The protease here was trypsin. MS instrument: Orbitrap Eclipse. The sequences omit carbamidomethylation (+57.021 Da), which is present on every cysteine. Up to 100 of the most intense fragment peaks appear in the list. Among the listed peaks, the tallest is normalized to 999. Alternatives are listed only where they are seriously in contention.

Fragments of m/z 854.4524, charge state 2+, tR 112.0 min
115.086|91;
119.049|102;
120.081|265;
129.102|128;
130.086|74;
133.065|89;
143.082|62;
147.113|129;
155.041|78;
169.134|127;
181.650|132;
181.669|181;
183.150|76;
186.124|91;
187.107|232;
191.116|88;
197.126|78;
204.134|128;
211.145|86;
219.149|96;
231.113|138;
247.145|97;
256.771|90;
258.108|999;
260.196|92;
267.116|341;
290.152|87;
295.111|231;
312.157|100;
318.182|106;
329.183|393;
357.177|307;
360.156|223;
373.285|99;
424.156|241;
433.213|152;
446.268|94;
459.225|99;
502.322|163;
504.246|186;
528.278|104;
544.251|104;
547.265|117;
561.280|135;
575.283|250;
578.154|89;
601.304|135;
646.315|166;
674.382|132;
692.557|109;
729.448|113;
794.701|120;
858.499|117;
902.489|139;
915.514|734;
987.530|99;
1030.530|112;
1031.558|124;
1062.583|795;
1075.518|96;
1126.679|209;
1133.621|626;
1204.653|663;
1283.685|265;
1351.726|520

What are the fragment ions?
147.113 y1, 260.196 y2, 373.285 y3, 502.322 y4, 729.448 y6, 858.499 y7, 915.514 y8, 1062.583 y9, 1133.621 y10, 1204.653 y11, 1351.726 y12, 143.082 b2, 258.108 b3, 357.177 b4, 504.246 b5, 575.283 b6, 646.315 b7, 129.102 y1-H2O, 130.086 y1-NH3, 115.086 a2, 329.183 a4, 219.149 int VF-CO, 247.145 int VF, 290.152 int FAA, 318.182 int VFA, 120.081 imm(F)

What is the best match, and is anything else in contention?
AADVFAAFGENIELLK, 99%

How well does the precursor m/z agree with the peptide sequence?
Theory gives m/z 854.4512; the error is then +1.4 ppm.

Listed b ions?
b2, b3, b4, b5, b6 and b7.

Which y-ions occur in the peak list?
y1, y2, y3, y4, y6, y7, y8, y9, y10, y11 and y12.